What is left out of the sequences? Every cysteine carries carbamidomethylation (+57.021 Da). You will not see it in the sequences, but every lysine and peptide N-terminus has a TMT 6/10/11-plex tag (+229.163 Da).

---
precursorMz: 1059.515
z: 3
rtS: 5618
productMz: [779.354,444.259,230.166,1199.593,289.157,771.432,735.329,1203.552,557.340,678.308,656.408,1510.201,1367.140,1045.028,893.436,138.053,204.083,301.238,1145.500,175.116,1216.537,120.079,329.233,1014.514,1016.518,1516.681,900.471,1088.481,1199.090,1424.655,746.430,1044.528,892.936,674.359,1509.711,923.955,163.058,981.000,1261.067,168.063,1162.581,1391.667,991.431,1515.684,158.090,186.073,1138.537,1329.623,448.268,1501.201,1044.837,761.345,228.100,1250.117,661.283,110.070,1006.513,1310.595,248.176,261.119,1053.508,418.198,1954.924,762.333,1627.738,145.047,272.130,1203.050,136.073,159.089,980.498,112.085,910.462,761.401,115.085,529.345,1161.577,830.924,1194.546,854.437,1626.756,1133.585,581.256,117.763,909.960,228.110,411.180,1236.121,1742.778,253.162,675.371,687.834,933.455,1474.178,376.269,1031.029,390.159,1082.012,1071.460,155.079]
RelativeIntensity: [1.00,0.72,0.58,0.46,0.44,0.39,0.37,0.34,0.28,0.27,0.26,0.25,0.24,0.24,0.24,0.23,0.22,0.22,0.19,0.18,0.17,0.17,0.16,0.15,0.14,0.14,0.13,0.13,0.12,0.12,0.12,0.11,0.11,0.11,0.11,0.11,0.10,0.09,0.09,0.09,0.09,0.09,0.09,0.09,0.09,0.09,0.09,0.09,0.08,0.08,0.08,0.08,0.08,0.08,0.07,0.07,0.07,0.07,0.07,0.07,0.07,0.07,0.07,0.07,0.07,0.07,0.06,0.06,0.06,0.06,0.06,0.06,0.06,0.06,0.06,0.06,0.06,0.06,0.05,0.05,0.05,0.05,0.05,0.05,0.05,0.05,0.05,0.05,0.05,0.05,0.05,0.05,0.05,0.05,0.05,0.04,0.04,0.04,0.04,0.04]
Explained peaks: y7 = 779.354; b2 = 444.259; whole tag = 230.166; b20(2+) iso1 = 1199.593; y3 = 289.157; b5 = 771.432; y22(2+) iso1 = 1203.552; b3 = 557.340; y6 = 678.308; b4 = 656.408; b17(2+) iso1 = 1045.028; y17(2+) iso1 = 893.436; a1 = 301.238; y11 = 1145.500; y1 = 175.116; y12 = 1216.537; F immonium = 120.079; b1 = 329.233; b7 = 1014.514; y15 iso1 = 1516.681; b6 = 900.471; y10 = 1088.481; b20(2+) = 1199.090; b17(2+) = 1044.528; y17(2+) = 892.936; b14(2+) = 923.955; b15(2+) iso1 = 981.000; b8 iso1 = 1162.581; b10 = 1391.667; y9 = 991.431; y15 = 1515.684; y1-NH3 = 158.090; y21(2+) = 1138.537; y13 = 1329.623; b26(2+) = 1501.201; y7-H2O = 761.345; y6-NH3 = 661.283; internal PY = 261.119; precursor-NH3(3+) = 1053.508; y4 = 418.198; y7-NH3 = 762.333; y3-NH3 = 272.130; y22(2+) = 1203.050; Y immonium = 136.073; b15(2+) = 980.498; R-NH3 immonium = 112.085; a3 = 529.345; b8 = 1161.577; b12(2+) = 830.924; y22-NH3(2+) = 1194.546; a8 = 1133.585; y5 = 581.256; internal PPDT = 411.180; internal PYE = 390.159; y10-NH3 = 1071.460; internal GP = 155.079
Hits: {"VDLVDENFTELRGEIAGPPDTPYEGGR via the M+1 peak": "90%"}
Intensity explained: 70% | Protein: Ubiquitin-conjugating enzyme E2 K (Ube2k, P61087) | Organism: Mus musculus

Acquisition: The sample was prepared from Mus musculus. The study tests whether sitagliptin, an antidiabetic drug, reduces L-dopa-induced dyskinesia in a mouse model of Parkinson's disease made by unilateral 6-OHDA lesion. Lesioned mice received L-dopa with vehicle or with sitagliptin for 11 days, and striatal proteomes were compared by TMT 11-plex labelling with high-pH fractionation. The protein sample was treated with trypsin for digestion. How were the spectra acquired? On Orbitrap Exploris 240, using HCD.